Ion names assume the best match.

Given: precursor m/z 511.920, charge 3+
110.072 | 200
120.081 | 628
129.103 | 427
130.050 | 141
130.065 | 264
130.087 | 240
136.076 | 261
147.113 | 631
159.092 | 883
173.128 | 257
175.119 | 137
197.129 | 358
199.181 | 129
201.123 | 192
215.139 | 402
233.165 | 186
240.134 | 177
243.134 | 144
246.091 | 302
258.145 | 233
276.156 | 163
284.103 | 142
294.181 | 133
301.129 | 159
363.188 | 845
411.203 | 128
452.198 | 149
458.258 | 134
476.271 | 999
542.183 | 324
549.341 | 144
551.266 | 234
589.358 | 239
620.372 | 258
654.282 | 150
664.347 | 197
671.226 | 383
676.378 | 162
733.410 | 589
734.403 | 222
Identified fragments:
ion	m/z
y4	476.27
W immonium	159.09
y3	363.19
y1	147.11
y7	733.41
y1-H2O	129.10
a2	215.14
internal SI-CO	173.13
y1-NH3	130.09
y5	589.36
y2-H2O	258.15
internal SI	201.12
y2	276.16
internal WN	301.13
b2	243.13
y4-H2O	458.26
b3-H2O	411.20
Match: ELWNEEGSILSEK, 0.99
Mods: none; Chemical formula: C67H104N16O25; Theoretical neutral mass: 1532.7359 Da; Bond coverage: 7 of 12; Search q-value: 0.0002; Protein: Electron transfer flavoprotein small subunit (ANACAC_01351, B0MCQ9); Position in protein: 263-275; Species: Anaerostipes caccae; Observed mass: 1532.738 Da

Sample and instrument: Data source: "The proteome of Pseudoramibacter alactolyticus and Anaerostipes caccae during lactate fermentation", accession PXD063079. Species in the dataset: Anaerostipes caccae and Pseudoramibacter alactolyticus. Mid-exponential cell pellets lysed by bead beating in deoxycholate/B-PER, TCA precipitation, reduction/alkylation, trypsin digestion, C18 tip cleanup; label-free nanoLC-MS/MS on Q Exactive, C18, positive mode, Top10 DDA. Sample conditions: material: cells; time: mid-exponential phase. The protease here was trypsin. MS2 spectra: HCD, acquired on Q Exactive.